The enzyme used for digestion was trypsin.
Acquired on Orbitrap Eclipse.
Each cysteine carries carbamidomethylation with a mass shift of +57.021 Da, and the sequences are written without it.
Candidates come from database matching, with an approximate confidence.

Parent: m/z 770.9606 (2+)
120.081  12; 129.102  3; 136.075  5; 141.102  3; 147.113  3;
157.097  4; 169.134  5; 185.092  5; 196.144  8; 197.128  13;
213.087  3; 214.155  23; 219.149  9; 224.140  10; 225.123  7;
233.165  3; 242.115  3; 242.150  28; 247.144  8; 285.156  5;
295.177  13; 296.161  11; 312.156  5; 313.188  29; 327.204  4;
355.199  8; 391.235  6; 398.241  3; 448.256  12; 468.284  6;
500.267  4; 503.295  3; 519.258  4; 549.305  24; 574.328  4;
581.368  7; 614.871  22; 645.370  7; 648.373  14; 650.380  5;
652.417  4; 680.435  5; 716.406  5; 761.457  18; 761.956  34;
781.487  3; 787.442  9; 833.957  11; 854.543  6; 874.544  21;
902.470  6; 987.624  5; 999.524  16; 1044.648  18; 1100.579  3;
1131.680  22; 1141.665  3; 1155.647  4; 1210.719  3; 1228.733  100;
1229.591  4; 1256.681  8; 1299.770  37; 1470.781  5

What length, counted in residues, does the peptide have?
Its length is 15 residues.

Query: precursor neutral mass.
1539.907 Da, found by subtracting 1.00728 from the m/z and multiplying the difference by 2.

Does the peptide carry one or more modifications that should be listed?
No modifications to list.

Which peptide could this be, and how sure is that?
1) QLAPSGLLLVTGPFK [0.99]

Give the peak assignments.
mz,ion
120.081,imm. F
129.102,y(1)-H2O
147.113,y(1)
157.097,int PS-CO
185.092,int PS
214.155,a(2)
224.140,b(2)-H2O
225.123,b(2)-NH3
242.115,int PSG
242.150,b(2)
295.177,b(3)-H2O
296.161,b(3)-NH3
313.188,b(3)
355.199,int PSGL
391.235,y(3)
448.256,y(4)
468.284,int PSGLL
549.305,y(5)
581.368,int PSGLLL
614.871,y(12)^2+
648.373,y(6)
761.457,y(7)
761.956,parent-H2O^2+
874.544,y(8)
987.624,y(9)
1044.648,y(10)
1131.680,y(11)
1210.719,y(12)-H2O
1228.733,y(12)
1299.770,y(13)
Another precursor seems to contribute: LDYASSAILFETPDAAAANTLR/3 at m/z 770.72, with y(4) 503.295, y(5) 574.328, y(6) 645.370, y(7) 716.406, y(8) 787.442, y(9) 902.470, y(10) 999.524, y(11) 1100.579